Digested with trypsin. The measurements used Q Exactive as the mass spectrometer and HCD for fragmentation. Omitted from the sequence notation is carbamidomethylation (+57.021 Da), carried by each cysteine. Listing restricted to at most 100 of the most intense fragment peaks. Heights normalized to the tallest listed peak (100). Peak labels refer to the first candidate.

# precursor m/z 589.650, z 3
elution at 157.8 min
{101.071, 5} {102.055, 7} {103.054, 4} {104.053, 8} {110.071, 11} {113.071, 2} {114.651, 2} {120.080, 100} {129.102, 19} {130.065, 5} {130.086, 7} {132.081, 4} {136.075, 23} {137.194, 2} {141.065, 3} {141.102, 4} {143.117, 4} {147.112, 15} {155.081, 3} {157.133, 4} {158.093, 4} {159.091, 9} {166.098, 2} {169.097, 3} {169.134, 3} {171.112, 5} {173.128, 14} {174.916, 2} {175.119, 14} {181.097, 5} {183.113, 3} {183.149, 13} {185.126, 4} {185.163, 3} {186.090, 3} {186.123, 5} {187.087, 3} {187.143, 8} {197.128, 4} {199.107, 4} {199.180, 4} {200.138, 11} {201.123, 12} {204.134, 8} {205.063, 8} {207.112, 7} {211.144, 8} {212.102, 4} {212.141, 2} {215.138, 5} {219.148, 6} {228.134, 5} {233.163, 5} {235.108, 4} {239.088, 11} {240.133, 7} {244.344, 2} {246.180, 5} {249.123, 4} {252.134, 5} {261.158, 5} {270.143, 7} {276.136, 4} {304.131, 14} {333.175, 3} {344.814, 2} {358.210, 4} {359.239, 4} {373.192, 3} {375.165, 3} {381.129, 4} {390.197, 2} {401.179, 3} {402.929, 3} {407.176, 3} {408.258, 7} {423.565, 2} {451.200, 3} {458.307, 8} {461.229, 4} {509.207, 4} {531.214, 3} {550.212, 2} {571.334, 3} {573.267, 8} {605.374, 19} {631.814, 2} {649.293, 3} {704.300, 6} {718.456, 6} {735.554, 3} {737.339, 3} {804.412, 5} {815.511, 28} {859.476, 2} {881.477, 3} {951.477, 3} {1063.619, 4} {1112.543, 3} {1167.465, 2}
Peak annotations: 104.053: M immonium, 120.080: F immonium, 141.065: b2-CH4SO, 158.093: y1-NH3, 175.119: y1, 205.063: b2, 240.133: b3-CH4SO, 252.134: internal PTA-H2O, 270.143: internal PTA, 276.136: a3, 304.131: b3, 358.210: internal PLF, 359.239: y3, 401.179: b4, 408.258: y7(2+), 451.200: internal TAMF, 458.307: y4, 573.267: b6, 605.374: y5, 704.300: b7, 718.456: y6, 815.511: y7, 1063.619: y9
Sequences that fit:
1) M[Oxidation]GVPTAMFTPLFVIAR (prob. 0.99)
Calculated mass: 1765.9259 Da; Intensity explained: 41%; Backbone bonds with an ion: 11 of 15; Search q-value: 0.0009; Neutral mass: 1765.928 Da; Order not shown by the fragments: M1-G2, T5-A6, F8-T9, I14-A15